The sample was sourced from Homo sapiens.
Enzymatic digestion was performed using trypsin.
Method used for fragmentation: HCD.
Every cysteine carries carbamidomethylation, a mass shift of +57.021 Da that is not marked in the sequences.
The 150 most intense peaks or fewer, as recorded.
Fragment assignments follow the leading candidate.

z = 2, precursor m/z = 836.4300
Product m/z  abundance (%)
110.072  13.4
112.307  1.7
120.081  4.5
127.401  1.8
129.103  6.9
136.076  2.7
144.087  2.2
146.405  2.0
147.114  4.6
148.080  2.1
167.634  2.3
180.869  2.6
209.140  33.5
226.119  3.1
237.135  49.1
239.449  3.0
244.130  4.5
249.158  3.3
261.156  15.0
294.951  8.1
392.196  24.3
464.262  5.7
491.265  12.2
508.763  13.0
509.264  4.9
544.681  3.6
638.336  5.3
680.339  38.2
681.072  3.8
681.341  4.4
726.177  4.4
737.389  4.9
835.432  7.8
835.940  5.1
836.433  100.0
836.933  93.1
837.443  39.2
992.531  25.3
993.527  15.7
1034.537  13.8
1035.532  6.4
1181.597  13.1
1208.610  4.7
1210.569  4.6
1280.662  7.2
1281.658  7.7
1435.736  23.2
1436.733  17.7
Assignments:
y1+: 147.114
y2+: 261.156
y3+: 392.196
y4+: 491.265
y5+: 638.336
y6+: 737.389
y9+: 992.531
y11+: 1208.610
y13+: 1435.736
b2+: 237.135
b4+: 464.262
b6+: 680.339
b10+: 1034.537
b11+: 1181.597
b12+: 1280.662
y1-H2O+: 129.103
y2-NH3+: 244.130
b10-H2O++: 508.763
a2+: 209.140
parent++: 836.433
immonium H: 110.072
immonium F: 120.081
b10-H2O++ isotope: 509.264
b6+ isotope: 681.341
parent++ isotope: 836.933
y9+ isotope: 993.527
b10+ isotope: 1035.532
b12+ isotope: 1281.658
y13+ isotope: 1436.733
Plausible peptides:
1. HVGK(+42.01)TDPGTVFVMNK - moderate
2. (+42.01)-HVGKTDPGTVFVMNK - very low
Localization is not certain.
Species: Homo sapiens